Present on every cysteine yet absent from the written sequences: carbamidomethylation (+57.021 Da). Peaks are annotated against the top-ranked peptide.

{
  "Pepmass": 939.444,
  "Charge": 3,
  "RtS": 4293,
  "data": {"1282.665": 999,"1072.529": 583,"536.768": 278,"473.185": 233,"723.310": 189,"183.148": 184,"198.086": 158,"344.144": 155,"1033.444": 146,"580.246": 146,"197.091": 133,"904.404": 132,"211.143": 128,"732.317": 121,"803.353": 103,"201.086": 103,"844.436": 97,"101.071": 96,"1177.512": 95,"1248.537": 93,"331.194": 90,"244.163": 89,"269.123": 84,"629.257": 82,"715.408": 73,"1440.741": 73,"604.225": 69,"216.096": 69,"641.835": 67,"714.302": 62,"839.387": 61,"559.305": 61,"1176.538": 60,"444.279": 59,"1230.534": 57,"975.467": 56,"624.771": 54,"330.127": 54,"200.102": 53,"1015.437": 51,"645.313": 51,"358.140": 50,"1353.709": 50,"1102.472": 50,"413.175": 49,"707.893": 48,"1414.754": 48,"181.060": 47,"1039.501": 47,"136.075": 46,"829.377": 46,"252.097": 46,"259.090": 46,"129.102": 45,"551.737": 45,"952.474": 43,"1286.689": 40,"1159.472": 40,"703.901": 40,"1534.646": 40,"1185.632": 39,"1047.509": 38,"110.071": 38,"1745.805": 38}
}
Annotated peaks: 244.163 is y2 +PK; 331.194 is y3 +S; 444.279 is y4 +I; 559.305 is y5 +D; 844.436 is y8 +EGV; 975.467 is y9 +M; 1072.529 is y10 +P; 536.768 is y10++; 1282.665 is y12 +PL; 641.835 is y12++; 1353.709 is y13 +A; 1440.741 is y14 +S; 344.144 is b3 +(ac)-TAE; 473.185 is b4 +E; 604.225 is b5 +M; 732.317 is b6 +K; 803.353 is b7 +A; 904.404 is b8 +T; 1033.444 is b9 +E; 1248.537 is b12 +SGA; 624.771 is b12++; 1534.646 is b15 +QSA; 129.102 is y1-H2O; 197.091 is b2-H2O; 714.302 is b6-H2O; 1015.437 is b9-H2O; 1102.472 is b10-H2O; 551.737 is b10-H2O++; 580.246 is b11-H2O++; 1230.534 is b12-H2O; 723.310 is b14-H2O++; 183.148 is internal PL-CO; 198.086 is internal QS-H2O; 200.102 is internal AQ; 201.086 is internal AE; 211.143 is internal PL; 216.096 is internal QS; 259.090 is internal EE; 330.127 is internal AEE; 358.140 is internal PME; 629.257 is internal PMEGVD; 101.071 is immonium Q
Proposed peptide: (ac)-TAEEMKATESGAQSAPLPMEGVDISPK, 0.99
Molecular formula: C118H194N30O45S2; Calculated mass: 2815.3256 Da; Matched intensity: 83%; Organism: Homo sapiens; Stretches of unproven order: T1-E3, S10-A12, P16-L17, E20-V22, P26-K27

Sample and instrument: The analysed material came from Homo sapiens. Conditions of this sample: extract: whole proteome; method: triplex SILAC (light/medium/heavy), basic reversed-phase fractionation, Q Exactive; silac mix: light lenalidomide 1 uM, medium lenalidomide 10 uM, heavy DMSO; fraction: 22. Proteolysis was carried out with trypsin. These are HCD spectra.